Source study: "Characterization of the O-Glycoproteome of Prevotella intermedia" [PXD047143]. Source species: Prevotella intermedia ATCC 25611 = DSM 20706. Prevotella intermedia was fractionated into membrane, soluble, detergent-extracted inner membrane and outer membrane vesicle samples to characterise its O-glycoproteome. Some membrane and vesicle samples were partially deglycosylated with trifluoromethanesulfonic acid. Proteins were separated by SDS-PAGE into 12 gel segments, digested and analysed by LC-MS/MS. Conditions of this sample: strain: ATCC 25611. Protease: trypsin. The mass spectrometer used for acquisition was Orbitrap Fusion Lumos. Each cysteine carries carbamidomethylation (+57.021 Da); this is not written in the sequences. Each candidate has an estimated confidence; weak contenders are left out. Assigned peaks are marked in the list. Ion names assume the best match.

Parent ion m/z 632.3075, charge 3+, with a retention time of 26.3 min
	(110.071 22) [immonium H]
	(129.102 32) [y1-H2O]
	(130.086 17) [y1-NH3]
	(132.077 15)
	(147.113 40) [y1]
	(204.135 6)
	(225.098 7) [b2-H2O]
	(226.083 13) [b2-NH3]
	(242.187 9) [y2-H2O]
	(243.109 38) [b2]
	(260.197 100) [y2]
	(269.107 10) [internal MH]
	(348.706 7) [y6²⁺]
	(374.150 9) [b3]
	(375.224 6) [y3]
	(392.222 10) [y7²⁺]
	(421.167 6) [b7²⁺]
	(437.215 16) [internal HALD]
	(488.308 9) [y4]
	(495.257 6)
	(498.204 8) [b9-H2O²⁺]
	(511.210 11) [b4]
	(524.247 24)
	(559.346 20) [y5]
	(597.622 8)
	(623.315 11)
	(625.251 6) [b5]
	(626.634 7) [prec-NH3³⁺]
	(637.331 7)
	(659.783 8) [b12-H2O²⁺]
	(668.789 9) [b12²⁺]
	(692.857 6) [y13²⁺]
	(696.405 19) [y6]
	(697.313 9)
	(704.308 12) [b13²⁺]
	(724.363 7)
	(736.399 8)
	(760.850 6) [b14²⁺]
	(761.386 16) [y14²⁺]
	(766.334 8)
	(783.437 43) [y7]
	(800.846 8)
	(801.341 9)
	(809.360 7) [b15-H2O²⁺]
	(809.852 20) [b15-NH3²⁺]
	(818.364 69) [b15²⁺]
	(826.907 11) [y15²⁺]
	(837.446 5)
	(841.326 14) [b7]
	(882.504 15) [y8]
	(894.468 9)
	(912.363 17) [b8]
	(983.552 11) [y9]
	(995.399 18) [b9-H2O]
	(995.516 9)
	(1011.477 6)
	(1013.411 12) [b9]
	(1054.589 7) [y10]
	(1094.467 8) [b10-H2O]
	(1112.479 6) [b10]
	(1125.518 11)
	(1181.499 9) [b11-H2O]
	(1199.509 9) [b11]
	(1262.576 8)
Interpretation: NQMHNSEATVSHALDIK
Conf.: very strong, 99%
Chemical formula: C78H127N25O28S
Calculated monoisotopic mass: 1893.9003 Da
Precursor mass error: +0.2 ppm
Matched intensity: 81%
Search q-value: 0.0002
Neutral mass: 1893.901 Da
Specificity: one end was not made by the enzyme